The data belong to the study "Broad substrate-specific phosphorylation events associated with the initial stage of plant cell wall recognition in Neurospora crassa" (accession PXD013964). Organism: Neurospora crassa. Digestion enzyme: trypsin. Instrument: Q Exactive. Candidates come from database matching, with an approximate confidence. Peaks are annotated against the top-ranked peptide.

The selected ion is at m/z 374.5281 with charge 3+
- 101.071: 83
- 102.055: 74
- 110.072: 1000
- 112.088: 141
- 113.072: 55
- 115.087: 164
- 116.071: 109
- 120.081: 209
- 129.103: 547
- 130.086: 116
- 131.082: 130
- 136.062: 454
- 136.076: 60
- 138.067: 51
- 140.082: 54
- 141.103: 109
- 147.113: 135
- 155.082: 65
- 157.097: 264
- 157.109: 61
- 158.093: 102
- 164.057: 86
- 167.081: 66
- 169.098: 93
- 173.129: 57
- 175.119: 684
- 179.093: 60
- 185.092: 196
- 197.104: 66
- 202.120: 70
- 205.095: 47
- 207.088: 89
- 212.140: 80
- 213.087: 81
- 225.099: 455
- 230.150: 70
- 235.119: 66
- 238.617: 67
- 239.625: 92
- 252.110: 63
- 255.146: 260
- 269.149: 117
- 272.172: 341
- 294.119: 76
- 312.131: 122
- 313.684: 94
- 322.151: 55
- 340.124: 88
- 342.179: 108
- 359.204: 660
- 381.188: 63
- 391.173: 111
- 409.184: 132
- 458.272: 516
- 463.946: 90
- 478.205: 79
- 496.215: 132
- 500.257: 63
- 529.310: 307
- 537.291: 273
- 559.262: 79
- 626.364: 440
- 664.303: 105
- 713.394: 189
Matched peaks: y1 = 175.119 | y2 = 272.172 | y3 = 359.204 | y4 = 458.272 | y5 = 529.310 | y6 = 626.364 | y6++ = 313.684 | y7 = 713.394 | b2 = 185.092 | b4 = 409.184 | b4++ = 205.095 | b5 = 496.215 | b7 = 664.303 | y1-H2O = 157.109 | y1-NH3 = 158.093 | y2-NH3 = 255.146 | y3-NH3 = 342.179 | b2-H2O = 167.081 | b4-H2O = 391.173 | b5-H2O = 478.205 | a2 = 157.097 | a4 = 381.188 | int PA-CO = 141.103 | int PA = 169.098 | int SH-CO = 197.104 | int SH-H2O = 207.088 | int SH = 225.099 | int SHS-H2O = 294.119 | int SHS = 312.131 | int PSH = 322.151 | immonium H = 110.072 | immonium R-NH3 = 112.088
Hits:
1. SPSHSPAVSPR (prob. 0.99)
Modifications: none; Monoisotopic mass: 1120.5625 Da; Precursor error: -0.0 ppm; Explained intensity: 65%; Protein match: C2H2 type zinc finger domain-containing protein (NCU07952, Q7S932); Location: 284-294; Residues whose order the peaks leave open: S1-P2, S3-H4